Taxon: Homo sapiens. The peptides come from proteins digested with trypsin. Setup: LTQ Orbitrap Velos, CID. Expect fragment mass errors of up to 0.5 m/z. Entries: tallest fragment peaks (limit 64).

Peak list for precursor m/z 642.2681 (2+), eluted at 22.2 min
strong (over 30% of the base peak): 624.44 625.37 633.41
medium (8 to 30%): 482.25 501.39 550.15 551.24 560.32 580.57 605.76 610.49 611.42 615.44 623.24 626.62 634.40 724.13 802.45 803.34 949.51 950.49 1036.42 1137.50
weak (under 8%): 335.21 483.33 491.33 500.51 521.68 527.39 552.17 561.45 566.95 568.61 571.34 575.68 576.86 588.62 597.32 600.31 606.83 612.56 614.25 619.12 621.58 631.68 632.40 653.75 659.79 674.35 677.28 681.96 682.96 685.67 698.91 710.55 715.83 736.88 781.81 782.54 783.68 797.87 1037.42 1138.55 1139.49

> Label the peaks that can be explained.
{"y3": 335.21, "y4": 482.25, "y4 isotope": 483.33, "b5": 560.32, "y5": 610.49, "parent-H2O++": 633.41, "b6": 674.35, "b7": 802.45, "b8": 949.51, "b8 isotope": 950.49, "b9": 1036.42, "b9 isotope": 1037.42, "b10": 1137.50, "b10 isotope": 1138.55}

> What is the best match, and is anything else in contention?
HDSYGNQFSTQ
Confidence: very strong, 99%

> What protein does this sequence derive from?
AT-rich interactive domain-containing protein 1A (ARID1A, O14497), residues 1336 to 1346.